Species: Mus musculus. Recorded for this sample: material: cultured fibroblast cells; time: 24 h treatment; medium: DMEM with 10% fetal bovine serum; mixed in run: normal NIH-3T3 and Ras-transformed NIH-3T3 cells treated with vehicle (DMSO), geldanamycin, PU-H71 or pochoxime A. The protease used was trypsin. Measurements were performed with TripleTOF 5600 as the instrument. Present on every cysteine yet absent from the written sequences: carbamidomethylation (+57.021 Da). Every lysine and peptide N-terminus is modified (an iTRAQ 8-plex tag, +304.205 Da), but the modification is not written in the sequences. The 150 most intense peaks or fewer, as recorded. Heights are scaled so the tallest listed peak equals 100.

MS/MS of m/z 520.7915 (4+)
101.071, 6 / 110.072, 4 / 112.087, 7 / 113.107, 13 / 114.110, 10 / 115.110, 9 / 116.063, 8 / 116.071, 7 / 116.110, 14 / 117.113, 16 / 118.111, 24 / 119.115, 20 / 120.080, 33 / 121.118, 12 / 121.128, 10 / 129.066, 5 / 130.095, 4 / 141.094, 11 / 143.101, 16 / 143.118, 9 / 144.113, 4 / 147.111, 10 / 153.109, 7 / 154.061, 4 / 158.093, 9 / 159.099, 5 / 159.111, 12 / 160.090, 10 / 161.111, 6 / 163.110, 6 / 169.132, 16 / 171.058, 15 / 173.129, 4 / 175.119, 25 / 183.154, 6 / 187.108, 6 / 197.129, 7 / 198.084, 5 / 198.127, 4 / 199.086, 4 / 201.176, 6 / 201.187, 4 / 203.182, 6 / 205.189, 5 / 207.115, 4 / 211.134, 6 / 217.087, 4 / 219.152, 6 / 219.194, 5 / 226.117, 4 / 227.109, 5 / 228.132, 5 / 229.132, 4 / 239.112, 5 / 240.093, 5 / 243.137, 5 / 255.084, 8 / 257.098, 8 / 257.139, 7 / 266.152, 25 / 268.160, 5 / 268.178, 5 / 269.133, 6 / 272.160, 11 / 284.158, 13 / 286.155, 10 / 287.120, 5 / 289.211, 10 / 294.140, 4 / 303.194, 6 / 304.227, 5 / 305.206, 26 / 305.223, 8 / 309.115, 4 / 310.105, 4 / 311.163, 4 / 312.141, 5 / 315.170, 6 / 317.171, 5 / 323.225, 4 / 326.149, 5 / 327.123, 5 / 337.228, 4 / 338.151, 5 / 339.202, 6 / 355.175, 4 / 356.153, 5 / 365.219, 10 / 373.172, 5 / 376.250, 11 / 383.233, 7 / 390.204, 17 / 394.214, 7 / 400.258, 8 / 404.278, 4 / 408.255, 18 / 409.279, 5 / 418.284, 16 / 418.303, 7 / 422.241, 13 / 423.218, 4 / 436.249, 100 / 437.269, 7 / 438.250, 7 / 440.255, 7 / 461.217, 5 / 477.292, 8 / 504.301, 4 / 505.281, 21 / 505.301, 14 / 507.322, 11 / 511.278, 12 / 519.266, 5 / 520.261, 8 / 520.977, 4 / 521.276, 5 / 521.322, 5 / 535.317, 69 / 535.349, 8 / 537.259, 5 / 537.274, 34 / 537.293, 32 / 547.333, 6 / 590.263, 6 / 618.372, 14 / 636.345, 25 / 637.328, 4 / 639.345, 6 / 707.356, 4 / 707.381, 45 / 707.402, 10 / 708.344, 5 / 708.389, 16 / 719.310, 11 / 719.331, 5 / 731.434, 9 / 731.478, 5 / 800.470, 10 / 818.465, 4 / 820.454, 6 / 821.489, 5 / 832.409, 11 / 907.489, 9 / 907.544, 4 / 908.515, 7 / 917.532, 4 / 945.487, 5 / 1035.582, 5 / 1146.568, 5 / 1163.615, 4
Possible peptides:
#1 MVPVSVQQSLAVFSQR	very strong
PTMs: only the fixed ones; Elemental formula: C85[13C]7H154N25[15N]O26S; Calculated mass: 2079.1453 Da; Precursor mass error: -4.1 ppm; Share of listed intensity explained: 41%; Bond coverage: 12 of 15; Protein's organism: Mus musculus; Neutral mass: 2079.137 Da; Stretches of unproven order: P3-V4, S14-Q15
Ion assignments:
436.249 → b1
535.317 → b2
707.381 → y6
537.274 → y4
175.119 → y1
636.345 → y5
118.111 → tag reporter
119.115 → tag reporter
408.255 → a1
390.204 → y3
708.389 → y6 isotope
117.113 → tag reporter
116.110 → tag reporter
113.107 → tag reporter
284.158 → int PVS
121.118 → tag reporter
507.322 → a2
272.160 → int SLA
286.155 → y2-NH3
114.110 → tag reporter
800.470 → b5-H2O
731.434 → b4
158.093 → y1-NH3
907.489 → y8
115.110 → tag reporter
112.087 → R-NH3 immonium
820.454 → y7
639.345 → int PVSVQQ
101.071 → Q immonium
1146.568 → y10-NH3
519.266 → y4-H2O
1163.615 → y10
818.465 → b5
917.532 → b6